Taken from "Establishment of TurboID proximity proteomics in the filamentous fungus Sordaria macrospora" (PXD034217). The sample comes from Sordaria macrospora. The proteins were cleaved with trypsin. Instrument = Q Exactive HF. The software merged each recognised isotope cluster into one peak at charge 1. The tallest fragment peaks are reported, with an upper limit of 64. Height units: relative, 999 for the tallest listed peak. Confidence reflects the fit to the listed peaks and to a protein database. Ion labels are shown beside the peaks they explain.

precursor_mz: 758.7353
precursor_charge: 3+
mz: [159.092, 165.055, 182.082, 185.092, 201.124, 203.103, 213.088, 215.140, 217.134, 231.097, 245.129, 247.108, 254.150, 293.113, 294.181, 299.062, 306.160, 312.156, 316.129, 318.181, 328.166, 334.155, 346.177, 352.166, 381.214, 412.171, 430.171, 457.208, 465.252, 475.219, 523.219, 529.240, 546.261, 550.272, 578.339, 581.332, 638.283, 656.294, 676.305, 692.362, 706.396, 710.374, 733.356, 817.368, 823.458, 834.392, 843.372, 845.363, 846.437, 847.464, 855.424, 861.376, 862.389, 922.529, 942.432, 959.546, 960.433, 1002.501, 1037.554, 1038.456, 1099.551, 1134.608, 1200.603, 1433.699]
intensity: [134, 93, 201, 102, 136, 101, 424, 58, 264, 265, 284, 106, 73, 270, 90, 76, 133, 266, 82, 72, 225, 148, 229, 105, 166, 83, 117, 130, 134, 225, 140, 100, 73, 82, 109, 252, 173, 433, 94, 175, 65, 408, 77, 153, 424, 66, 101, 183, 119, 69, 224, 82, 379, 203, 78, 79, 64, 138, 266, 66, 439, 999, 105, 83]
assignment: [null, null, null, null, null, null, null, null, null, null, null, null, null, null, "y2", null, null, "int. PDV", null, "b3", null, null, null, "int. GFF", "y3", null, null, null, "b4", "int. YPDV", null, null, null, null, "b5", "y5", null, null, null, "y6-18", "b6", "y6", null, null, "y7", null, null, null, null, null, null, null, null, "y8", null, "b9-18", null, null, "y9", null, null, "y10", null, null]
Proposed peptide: IGFFLQGTLYPDVIESLSFK
Reliability: good
Formula: C110H164N22O30; Calculated monoisotopic mass: 2273.1984 Da; Intensity explained: 36%; Protein: GMP synthase [glutamine-hydrolyzing] (SMACR_09163, A0A8S8ZY63); Residues: 344-363